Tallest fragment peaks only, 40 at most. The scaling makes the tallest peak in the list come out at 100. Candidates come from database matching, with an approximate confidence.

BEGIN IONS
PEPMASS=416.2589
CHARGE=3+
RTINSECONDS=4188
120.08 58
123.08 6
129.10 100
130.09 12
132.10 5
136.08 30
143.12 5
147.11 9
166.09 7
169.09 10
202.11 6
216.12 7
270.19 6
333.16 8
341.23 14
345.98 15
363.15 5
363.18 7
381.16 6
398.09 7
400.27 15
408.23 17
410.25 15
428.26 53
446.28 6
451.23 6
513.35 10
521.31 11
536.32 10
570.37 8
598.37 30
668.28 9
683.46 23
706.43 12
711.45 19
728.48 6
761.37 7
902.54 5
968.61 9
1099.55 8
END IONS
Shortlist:
1) RLASLGLKFNK (prob. 0.99)
Elemental formula: C57H99N17O14 | Mass error: -0.7 ppm | Cleavages seen: 8 of 10 | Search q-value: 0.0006 | Taxon: Homo sapiens | Precursor neutral mass: 1245.755 Da
Ion assignments: 147.11 y1 | 408.23 y3 | 536.32 y4 | 706.43 y6 | 270.19 b2 | 341.23 b3 | 428.26 b4 | 598.37 b6 | 711.45 b7 | 129.10 y1-H2O | 130.09 y1-NH3 | 968.61 b9-H2O | 400.27 a4 | 570.37 a6 | 683.46 a7 | 446.28 internal GLKF | 120.08 Imm-F

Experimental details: The sample derives from Homo sapiens. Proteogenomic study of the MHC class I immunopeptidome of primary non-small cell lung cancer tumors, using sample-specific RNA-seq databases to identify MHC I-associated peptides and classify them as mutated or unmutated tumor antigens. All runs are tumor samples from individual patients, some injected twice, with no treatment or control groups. The experiment did not involve protease digestion of the sample. The mass spectrometer was orbitrap.